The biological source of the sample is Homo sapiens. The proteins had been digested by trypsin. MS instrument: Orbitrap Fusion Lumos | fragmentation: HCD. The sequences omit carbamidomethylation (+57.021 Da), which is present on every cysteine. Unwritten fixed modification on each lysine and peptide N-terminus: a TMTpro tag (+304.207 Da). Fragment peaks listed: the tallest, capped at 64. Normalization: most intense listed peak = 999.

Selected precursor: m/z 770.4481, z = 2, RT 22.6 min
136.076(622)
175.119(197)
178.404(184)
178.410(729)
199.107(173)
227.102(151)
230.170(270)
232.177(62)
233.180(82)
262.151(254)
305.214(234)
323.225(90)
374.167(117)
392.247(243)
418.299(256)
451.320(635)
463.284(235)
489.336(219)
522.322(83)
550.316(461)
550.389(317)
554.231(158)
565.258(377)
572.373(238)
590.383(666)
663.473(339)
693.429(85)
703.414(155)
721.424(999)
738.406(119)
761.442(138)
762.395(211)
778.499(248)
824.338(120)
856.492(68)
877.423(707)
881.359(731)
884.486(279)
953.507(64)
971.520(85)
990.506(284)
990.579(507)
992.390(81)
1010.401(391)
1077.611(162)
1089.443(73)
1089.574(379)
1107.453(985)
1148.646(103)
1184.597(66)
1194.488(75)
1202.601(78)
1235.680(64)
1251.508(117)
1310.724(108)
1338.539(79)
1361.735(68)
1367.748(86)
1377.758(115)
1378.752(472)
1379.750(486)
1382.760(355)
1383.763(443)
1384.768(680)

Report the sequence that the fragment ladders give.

Precursor m/z = 770.4481, charge = 2+, neutral mass = 1538.882 Da.

y series, C-terminal residue first, counted from water plus a proton (19.018):
y1 451.320: +432.302 = K(+304.21)
y2 550.389: +99.069 = V
y3 663.473: +113.084 = L/I
y4 778.499: +115.026 = D
y6 990.579: +212.080 = a mass that would fit D + P
y7 1077.611: +87.032 = S
y8 1148.646: +71.035 = A
From: last y ion; to: whole peptide (MH+); difference: 391.24 = S with the terminal +304.21

b-ion ladder, read starting at the N-terminus, from a single proton (1.007):
b1 392.247: +391.240 = S with the terminal +304.21
b2 463.284: +71.037 = A
b3 550.316: +87.032 = S
b5 762.395: +212.079 = a mass that would fit D + P
b6 877.423: +115.028 = D
b7 990.506: +113.083 = L/I
b8 1089.574: +99.068 = V
Step from the final b ion to the whole peptide (MH+ - H2O): 432.30 = K(+304.21)

Result: SAS[gap 212.079]DLVK, incomplete where a mass is shown. Any L could be I.

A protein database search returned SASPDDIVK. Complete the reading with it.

PD accounts for the 212.079 gap (calc. 212.080).
Calculated mass 1538.880 Da; observed 1538.882 Da.

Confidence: firm
Ion assignments:
  305.214 tag ion
  392.247 b1
  451.320 y1
  463.284 b2
  522.322 a3
  550.316 b3
  550.389 y2
  663.473 y3
  761.442 prec-H2O 2+
  762.395 b5
  778.499 y4
  877.423 b6
  990.506 b7
  990.579 y6
  1077.611 y7
  1089.574 b8
  1148.646 y8